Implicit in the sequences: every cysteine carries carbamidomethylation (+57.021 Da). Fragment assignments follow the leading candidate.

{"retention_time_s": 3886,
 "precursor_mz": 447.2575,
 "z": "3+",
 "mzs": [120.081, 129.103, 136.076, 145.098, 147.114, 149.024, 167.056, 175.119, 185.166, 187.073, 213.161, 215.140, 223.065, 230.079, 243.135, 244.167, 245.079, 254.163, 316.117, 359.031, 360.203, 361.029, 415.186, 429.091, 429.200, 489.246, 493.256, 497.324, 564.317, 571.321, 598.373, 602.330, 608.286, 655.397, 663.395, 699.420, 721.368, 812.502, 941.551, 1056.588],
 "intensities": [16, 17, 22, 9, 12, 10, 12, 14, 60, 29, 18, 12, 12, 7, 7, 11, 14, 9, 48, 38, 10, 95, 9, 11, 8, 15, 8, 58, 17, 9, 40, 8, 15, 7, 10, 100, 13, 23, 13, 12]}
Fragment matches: 147.114 y1; 244.167 y2; 497.324 y4; 598.373 y5; 699.420 y6; 812.502 y7; 941.551 y8; 1056.588 y9; 564.317 y10++; 213.161 b2; 129.103 y1-H2O; 185.166 a2; 187.073 internal AD; 215.140 internal IT; 243.135 internal EI; 245.079 internal DE; 254.163 internal PR; 316.117 internal ADE; 415.186 internal VADE; 429.200 internal ADEI
Top candidate: IVADEITTPRPK
Conf.: very strong
Precursor error: -0.0 ppm; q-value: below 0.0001; Protein match: DNA replication licensing factor mcm-5 (mcm-5, Q21902); Protein positions: 105-116

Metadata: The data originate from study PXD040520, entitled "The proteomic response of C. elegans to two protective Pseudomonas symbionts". Biological source: Caenorhabditis elegans. Recorded for this sample: material: whole body; genotype: wild type; treatment: Pseudomonas lurida MYb11; time: 12 h post L4 (young adult); medium: peptone-free medium plates. Enzymatic digestion was performed using trypsin. Fragmentation was carried out by HCD, with Orbitrap Fusion Lumos as the instrument.